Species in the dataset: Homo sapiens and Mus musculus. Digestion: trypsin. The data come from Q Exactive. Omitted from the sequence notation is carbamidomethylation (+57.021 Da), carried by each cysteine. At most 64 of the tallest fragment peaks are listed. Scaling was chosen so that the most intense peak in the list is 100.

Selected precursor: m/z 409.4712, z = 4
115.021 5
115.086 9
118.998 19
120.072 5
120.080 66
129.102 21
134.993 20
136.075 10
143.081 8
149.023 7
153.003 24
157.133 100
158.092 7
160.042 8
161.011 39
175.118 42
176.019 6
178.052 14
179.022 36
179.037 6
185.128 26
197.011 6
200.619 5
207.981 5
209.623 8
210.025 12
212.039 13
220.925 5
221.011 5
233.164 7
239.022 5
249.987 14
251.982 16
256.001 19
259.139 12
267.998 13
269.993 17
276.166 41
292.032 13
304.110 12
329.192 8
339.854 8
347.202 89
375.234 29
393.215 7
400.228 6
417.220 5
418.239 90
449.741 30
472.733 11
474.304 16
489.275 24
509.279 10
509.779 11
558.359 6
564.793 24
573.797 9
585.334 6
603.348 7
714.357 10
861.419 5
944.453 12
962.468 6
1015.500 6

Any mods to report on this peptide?
Nope.

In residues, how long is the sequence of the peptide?
A total of 15 residues.

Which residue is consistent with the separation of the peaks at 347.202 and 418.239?
The distance between the peaks is 71.037, which fits the residue mass of alanine (A), 71.037.

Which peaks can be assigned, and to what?
175.118 is y1 +R; 276.166 is y2 +T; 347.202 is y3 +A; 418.239 is y4 +A; 209.623 is y4++; 489.275 is y5 +A; 185.128 is b2 +AI; 449.741 is b8++; 573.797 is b10++ +FT; 158.092 is y1-NH3; 259.139 is y2-NH3; 329.192 is y3-H2O; 400.228 is y4-H2O; 200.619 is y4-H2O++; 564.793 is b10-H2O++; 157.133 is a2; 115.086 is internal-AA-CO; 143.081 is internal-AA; 375.234 is internal-FKV; 120.080 is imm. F

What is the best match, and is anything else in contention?
#1 AIFKVHSDFTAAATR [99%]

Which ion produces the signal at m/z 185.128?
The m/z 185.128 peak is b2, meaning the first 2 residues (AI), charge 1+.

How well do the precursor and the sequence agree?
The calculated m/z equals 409.4717; accordingly, the error equals -1.2 ppm.

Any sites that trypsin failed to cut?
Yes, 1: after K4.